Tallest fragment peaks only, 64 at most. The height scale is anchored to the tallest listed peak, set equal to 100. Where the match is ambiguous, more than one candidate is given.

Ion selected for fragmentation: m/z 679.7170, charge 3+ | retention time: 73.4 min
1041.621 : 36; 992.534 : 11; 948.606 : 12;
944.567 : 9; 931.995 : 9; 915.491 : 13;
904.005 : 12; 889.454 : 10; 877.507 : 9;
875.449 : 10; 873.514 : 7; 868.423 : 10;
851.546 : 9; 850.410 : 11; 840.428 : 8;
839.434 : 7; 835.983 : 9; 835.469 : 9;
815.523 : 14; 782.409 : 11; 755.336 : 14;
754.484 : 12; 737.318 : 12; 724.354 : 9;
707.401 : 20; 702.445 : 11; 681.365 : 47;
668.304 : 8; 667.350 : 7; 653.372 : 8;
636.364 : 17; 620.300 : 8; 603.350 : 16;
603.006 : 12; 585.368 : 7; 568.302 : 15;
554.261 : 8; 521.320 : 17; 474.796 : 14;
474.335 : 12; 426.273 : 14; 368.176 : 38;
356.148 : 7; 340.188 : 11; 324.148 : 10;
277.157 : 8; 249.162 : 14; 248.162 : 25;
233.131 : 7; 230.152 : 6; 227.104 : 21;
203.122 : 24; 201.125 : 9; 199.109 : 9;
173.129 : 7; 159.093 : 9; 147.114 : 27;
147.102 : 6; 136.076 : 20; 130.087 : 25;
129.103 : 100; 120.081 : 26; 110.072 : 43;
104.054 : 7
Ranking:
1. MVHWNSIKPEIIDLLTK 0.99
Mods: none
Molecular formula: C94H153N23O25S
Calculated mass: 2036.1129 Da
Intensity explained: 63%
Bonds covered: 13 of 16
Protein match: NifU-like protein, mitochondrial (NFU1, P32860)
Order not fixed by the main ion series: M1-V2, I12-D13
Fragment ions:
- 104.054: immonium M
- 110.072: immonium H
- 129.103: y1-H2O
- 130.087: y1-NH3
- 147.114: y1
- 159.093: immonium W
- 173.129: internal-SI-CO
- 199.109: internal-PE-CO
- 201.125: internal-SI
- 203.122: a2
- 227.104: internal-PE
- 230.152: y2-H2O
- 248.162: y2
- 324.148: internal-HW
- 340.188: a3
- 368.176: b3
- 426.273: internal-SIKP
- 474.335: y4
- 521.320: y9^2
- 554.261: b4
- 568.302: internal-PEIID
- 585.368: y10^2
- 668.304: b5
- 702.445: y6
- 737.318: b6-H2O
- 755.336: b6
- 782.409: b13^2
- 815.523: y7
- 835.469: y14^2
- 840.428: a7
- 850.410: b7-H2O
- 868.423: b7
- 904.005: y15^2
- 944.567: y8
- 1041.621: y9

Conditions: The specimen is from Saccharomyces cerevisiae. Sample details: material: mitochondria; genotype: fmp40 deletion; method: Orbitrap Exploris 480, DDA positive mode. enzyme=trypsin. Tandem mass spectra were obtained by HCD.